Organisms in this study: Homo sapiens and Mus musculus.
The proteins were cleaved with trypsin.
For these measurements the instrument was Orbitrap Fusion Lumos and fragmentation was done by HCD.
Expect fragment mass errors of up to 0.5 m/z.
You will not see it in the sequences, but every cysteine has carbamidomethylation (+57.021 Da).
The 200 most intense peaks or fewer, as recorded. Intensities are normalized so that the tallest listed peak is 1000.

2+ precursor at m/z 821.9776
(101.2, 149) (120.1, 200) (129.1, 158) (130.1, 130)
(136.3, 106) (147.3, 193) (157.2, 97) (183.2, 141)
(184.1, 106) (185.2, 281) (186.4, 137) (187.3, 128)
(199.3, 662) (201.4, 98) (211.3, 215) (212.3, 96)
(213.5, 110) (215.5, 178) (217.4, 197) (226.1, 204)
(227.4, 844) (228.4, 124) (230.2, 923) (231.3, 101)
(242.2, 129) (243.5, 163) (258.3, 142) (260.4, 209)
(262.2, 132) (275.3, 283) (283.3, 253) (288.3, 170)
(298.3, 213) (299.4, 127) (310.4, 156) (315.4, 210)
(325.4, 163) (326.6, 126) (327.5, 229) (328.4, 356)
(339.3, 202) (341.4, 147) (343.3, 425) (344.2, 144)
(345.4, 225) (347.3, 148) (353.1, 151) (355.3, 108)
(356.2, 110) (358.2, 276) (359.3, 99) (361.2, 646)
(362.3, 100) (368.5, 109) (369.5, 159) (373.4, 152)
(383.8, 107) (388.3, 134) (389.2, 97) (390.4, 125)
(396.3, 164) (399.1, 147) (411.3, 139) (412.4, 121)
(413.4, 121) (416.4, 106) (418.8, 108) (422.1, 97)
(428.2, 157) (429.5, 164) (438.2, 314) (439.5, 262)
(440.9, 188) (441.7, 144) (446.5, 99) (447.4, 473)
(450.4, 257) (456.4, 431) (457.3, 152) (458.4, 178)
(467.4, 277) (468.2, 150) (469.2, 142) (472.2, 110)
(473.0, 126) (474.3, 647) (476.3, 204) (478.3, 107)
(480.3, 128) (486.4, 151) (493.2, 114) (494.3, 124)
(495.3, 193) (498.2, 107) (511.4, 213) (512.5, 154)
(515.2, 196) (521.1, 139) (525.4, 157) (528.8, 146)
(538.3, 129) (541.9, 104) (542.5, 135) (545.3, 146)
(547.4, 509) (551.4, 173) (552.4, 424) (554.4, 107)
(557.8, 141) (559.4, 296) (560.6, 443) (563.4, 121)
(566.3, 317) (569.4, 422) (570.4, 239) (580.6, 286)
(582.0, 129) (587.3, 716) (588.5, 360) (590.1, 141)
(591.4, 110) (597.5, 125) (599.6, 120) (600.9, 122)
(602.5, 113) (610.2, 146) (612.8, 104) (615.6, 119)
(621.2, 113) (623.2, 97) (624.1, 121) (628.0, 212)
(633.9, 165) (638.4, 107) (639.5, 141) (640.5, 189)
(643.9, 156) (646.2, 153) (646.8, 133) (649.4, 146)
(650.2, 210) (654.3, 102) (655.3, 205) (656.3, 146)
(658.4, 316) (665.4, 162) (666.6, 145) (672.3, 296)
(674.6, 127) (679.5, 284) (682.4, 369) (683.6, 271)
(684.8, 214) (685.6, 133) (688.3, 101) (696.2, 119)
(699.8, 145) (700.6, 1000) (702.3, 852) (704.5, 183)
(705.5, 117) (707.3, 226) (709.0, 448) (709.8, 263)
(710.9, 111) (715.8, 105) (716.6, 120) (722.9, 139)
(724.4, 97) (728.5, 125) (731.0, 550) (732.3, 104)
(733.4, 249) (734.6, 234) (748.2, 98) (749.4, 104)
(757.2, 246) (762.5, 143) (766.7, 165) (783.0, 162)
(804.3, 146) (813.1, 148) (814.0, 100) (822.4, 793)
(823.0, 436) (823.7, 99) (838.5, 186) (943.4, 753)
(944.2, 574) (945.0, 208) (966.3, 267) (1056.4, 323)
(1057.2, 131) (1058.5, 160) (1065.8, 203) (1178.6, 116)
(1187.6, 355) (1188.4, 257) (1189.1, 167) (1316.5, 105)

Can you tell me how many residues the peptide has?
15 residues.

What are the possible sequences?
1) LLTQMLPLSVAESLK	confident, 99%

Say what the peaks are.
b6	700.6
b2	227.4
y9	943.4
b5	587.3
a2	199.3
y5	547.4
y13(2+)	709.0
b4	456.4
b5-H2O	569.4
b6-H2O	682.4
b5 iso1	588.5
b3	328.4
y11	1187.6
y10	1056.4
y12(2+)	658.4
a5	559.4
y11 iso1	1188.4
y7	733.4
y2	260.4
y4	476.3
y1	147.3
b4 iso1	457.3
prec-H2O(2+)	813.1
y3	347.3

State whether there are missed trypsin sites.
None present.

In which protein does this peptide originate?
Retinal guanylyl cyclase 2 (Gucy2f, Q5SDA5, Mus musculus), residues 856 to 870.

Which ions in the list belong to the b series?
b2, b3, b4, b5 and b6.

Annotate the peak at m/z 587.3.
That's b5 at m/z 587.3, in other words the first 5 residues (LLTQM), charge 1+.